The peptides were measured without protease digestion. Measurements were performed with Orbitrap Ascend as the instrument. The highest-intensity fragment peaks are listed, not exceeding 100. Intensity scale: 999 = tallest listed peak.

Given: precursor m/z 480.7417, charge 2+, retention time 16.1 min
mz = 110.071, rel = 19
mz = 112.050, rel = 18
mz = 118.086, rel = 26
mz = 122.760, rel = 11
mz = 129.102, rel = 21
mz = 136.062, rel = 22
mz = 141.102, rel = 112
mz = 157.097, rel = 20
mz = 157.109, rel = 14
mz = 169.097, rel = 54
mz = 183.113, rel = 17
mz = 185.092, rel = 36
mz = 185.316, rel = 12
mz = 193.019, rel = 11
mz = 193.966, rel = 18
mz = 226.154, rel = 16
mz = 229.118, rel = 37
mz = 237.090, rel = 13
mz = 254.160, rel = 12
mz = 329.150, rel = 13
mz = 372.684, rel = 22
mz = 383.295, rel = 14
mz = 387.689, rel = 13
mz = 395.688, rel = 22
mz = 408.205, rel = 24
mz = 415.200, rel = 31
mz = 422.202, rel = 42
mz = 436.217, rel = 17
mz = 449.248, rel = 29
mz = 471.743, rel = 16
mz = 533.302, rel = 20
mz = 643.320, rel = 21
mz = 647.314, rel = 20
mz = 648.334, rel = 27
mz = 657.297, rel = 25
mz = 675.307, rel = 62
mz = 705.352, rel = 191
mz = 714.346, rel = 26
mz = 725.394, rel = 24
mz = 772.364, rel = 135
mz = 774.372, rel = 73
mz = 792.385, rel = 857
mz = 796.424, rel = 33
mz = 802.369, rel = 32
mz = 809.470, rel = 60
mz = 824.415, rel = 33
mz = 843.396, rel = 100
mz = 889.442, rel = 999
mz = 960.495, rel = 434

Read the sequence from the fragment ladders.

The 2+ precursor ion, m/z 480.7417, has neutral mass 959.469 Da.

y fragments, read from the C-terminus, starting with one water and one proton (19.018):
y1 118.086: +99.068 = V
y? 648.334: +530.248 = a gap (residues unknown)
y? 705.352: +57.018 = G
y? 792.385: +87.033 = S
y? 889.442: +97.057 = P
Last y -> MH+ (whole peptide): 71.03 = A

From a start of one proton (1.007), the b ions read from the N-terminal end:
b2 169.097: +168.090 = possibly A + P
b? 643.320: +474.223 = a gap (residues unknown)
b? 714.346: +71.026 = A
b? 843.396: +129.050 = E
From the last b ion to the whole peptide (MH+ - H2O): 99.07 = V

Between the cleavages of b 643.320 and y 648.334, by the precursor mass: 330.17 = a gap (residues unknown)

Partial sequence: APSG<gap 330.17>AEV.

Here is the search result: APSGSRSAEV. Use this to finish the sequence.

- SRS: calculated 330.165, observed 330.17
Whole peptide: calculated 959.467 Da, measured 959.469.

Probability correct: 99%
Marked peaks:
889.442,y9
792.385,y8
705.352,y7
141.102,a2
843.396,b9
774.372,y8-H2O
169.097,b2
422.202,b9++
229.118,y2-H2O
185.092,int PS
648.334,y6
118.086,y1
714.346,b8
643.320,b7
157.097,int PS-CO
436.217,y9-H2O++
471.743,prec-H2O++
387.689,y8-H2O++